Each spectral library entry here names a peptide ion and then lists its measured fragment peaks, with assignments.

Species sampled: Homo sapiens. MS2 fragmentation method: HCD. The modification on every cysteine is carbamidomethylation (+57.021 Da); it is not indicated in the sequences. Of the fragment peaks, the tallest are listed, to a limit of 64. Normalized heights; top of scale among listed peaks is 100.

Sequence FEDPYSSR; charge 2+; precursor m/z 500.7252
110.072 5
115.087 1
120.082 63 immonium F
129.103 7
130.086 3
136.076 4 immonium Y
147.113 2
158.093 4 y1-NH3
171.078 1
175.108 1
175.120 19 y1
185.093 1
185.166 2
186.092 14
197.128 1
199.181 1
201.124 3
204.103 1
214.120 1
215.142 3
225.125 1
227.067 1
227.176 1
231.114 1
233.129 5 internal PY-CO
233.164 1
237.135 1
249.100 2
249.125 40 a2
257.162 1
258.146 1
261.123 1 internal PY
267.114 1
271.178 1
272.136 4
274.188 1
277.093 1
277.120 15 b2
305.154 2 y5^2+
326.186 1
332.156 1 y3-NH3
348.156 1 internal PYS
349.185 8 y3
392.146 7 b3
409.174 1
430.234 1
484.289 4
487.298 1
512.249 9 y4
558.336 2
591.288 5 y5-H2O
592.277 4 y5-NH3
609.303 100 y5
707.317 1
724.330 14 y6
738.336 1
760.383 2
835.357 1 y7-H2O
853.359 3
930.462 1
Match confidence: very high, 99%

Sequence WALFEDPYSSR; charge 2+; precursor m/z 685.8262
110.072 5
117.058 1
120.082 15 immonium F
129.103 5
130.066 18
132.082 6
133.087 1
136.077 6 immonium Y
147.114 1
158.097 17
159.092 21 immonium W
168.082 1
170.061 6
175.120 10 y1
183.150 1
184.078 1
185.109 6
185.130 1 internal AL
185.166 2
187.088 3
187.145 2
198.128 3
201.124 1
213.103 10
217.135 1
230.130 23 a2
233.130 1
233.166 8 internal LF-CO
241.099 10
249.125 3 internal FE-CO
255.146 1
258.125 39 b2
261.162 3 internal LF
277.120 3 internal FE
324.146 1
325.190 1
326.189 5
329.196 5
349.186 1 y3
355.072 1
359.030 5
361.028 3
371.210 7 b3
392.150 1 internal FED
430.089 1
430.199 1
473.258 1
499.225 5
512.248 4 y4
570.383 8
571.322 4
591.294 4 y5-H2O
592.274 6 y5-NH3
609.303 100 y5
631.802 1
648.775 1
669.323 1
724.329 10 y6
768.349 1
835.363 2 y7-H2O
853.375 11 y7
1000.442 18 y8
1113.524 12 y9
1184.564 6 y10
Match confidence: very high, 99%

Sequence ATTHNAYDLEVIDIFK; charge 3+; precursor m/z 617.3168
129.102 17 y1-H2O
130.087 8 y1-NH3
132.081 4
136.076 45 immonium Y
147.112 18 y1
166.087 11
175.119 8
183.113 11
185.165 11 internal VI-CO
201.123 33 internal DL-CO
213.159 4 internal VI
215.139 13 internal LE-CO
217.170 4
229.118 35 internal DL
243.134 17 internal LE
245.165 12
276.171 4 y2-H2O
279.098 12 internal YD
294.181 51 y2
328.186 26 internal VID
342.201 14 internal LEV
357.664 8
358.162 14 internal DLE
366.175 21
388.187 17
407.263 19 y3
411.198 12 b4
428.683 4 b8-H2O^2+
437.686 15 b8^2+
439.215 9
441.271 4 internal VIDI
457.228 17 internal DLEV
480.226 4
522.293 43 y4
525.241 22 b5
530.343 4
568.283 8 a6
570.313 8
578.269 4 b6-H2O
596.276 39 b6
601.242 13
635.375 69 y5
702.282 10
715.333 11
734.443 75 y6
747.364 20
748.357 4
759.334 14 b7
803.336 8
811.390 8
811.902 9
845.478 14 y7-H2O
846.440 13
857.342 10 b8-NH3
863.485 53 y7
874.367 100 b8
943.449 4
953.429 4
961.459 18
969.424 4
976.577 9 y8
987.452 26 b9
1091.590 11 y9
1116.496 28 b10
Match confidence: very high, 99%

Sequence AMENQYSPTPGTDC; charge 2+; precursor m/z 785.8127
104.054 1 immonium M
127.087 4 internal PG-CO
133.043 3 immonium C(cam)
136.075 1 immonium Y
155.082 3 internal PG
162.022 2
175.091 5 a2
179.049 20 y1
181.097 1
203.085 7 b2
226.083 4
243.109 5 internal NQ
256.129 5 internal TPG
261.090 2 internal ME
276.066 1 y2-H2O
294.076 14 y2
332.127 2 b3
344.123 1
353.147 4
354.142 4
371.156 24 internal PGTD
375.133 1 internal MEN
395.124 4 y3
406.174 1 internal NQY
434.135 1 y4-H2O
446.170 4 b4
452.144 2 y4
463.197 3
503.191 1 internal MENQ
531.186 12 y5-H2O
549.198 100 y5
551.195 6
557.203 4 b5-NH3
574.231 7 b5
606.250 1
650.245 5 y6
656.286 4
676.264 1
692.274 4
703.232 2
720.265 5 b6-NH3
729.285 3 y7-H2O
731.299 1
737.291 8 b6
747.298 15 y7
806.309 2 b7-H2O
807.300 4 b7-NH3
808.291 1
816.317 3 y8-H2O
824.330 5 b7
834.330 16 y8
859.359 1
979.385 1 y9-H2O
1004.416 1 b9-H2O
1005.388 3
1022.418 3 b9
Match confidence: very high, 99%

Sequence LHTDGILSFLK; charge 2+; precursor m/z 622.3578
110.072 33 immonium H
120.082 16 immonium F
129.103 13 y1-H2O
130.087 10 y1-NH3
147.113 16 y1
166.062 18
171.113 6 internal GI
178.135 16
190.135 3
199.109 2
223.156 16 a2
234.125 32
239.115 6 internal HT
251.151 100 b2
256.145 2
260.198 10 y2
284.141 5
290.163 6
328.167 3
330.183 2
336.135 6
346.175 2
352.200 3 b3
369.178 2
387.198 2
399.165 9
407.267 9 y3
476.238 3
493.214 17
494.225 2
494.298 16 y4
502.234 2
518.305 2
556.810 23 y10-H2O^2+
565.817 9 y10^2+
603.280 5
606.302 8
607.384 8 y5
613.353 8 prec-H2O^2+
619.319 5 b6-H2O
637.337 5 b6
706.362 5
716.368 2
734.380 2
753.370 10
777.495 11 y7
783.296 8
801.303 4
801.432 3
819.440 8 b8-H2O
825.442 2
835.406 2
853.426 8
854.415 11
864.407 2
892.521 14 y8
949.503 2
951.478 8
952.464 2
966.509 8 b9-H2O
975.552 8 y9-H2O
976.568 2
993.566 36 y9
1003.547 2
Match confidence: very high, 99%

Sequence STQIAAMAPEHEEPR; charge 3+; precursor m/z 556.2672
116.071 11
129.065 5
129.102 7
143.081 12 internal AA
161.092 13 a2
171.076 22 b2-H2O
175.090 7 internal AM-CO
175.119 12 y1
185.129 7 internal IA
189.087 10 b2
196.145 6
197.128 8
203.085 10 internal AM
210.079 16
212.102 5 internal TQ-H2O
214.155 12 internal QI-CO
227.102 4 internal PE
229.100 8
230.112 4 internal TQ
242.148 5 internal QI
256.165 9 internal IAA
272.136 5
272.171 54 y2
274.122 20 internal AAM
289.163 7
296.160 8
299.135 25 b3-H2O
313.022 5
317.143 13 b3
334.161 15 y5^2+
345.159 9 internal AAMA
367.198 13
401.214 6 y3
402.247 12
430.228 6 b4
447.209 54 y7^2+
455.714 12
467.136 6
469.111 4
482.727 31 y8^2+
487.571 14
515.330 11
530.258 11 y4
548.247 14 y9^2+
583.767 18 y10^2+
598.157 6
619.285 30 y11^2+
622.244 8 internal PEHEE
644.377 6
667.316 24 y5
675.827 8 y12^2+
731.345 9 y13-NH3^2+
796.359 9 y6
853.444 7
893.410 100 y7
903.476 9
936.390 5
964.449 25 y8
966.396 6
982.496 5
1088.527 5
1095.487 11 y9
1166.526 6 y10
1237.566 7 y11
Match confidence: very high, 99%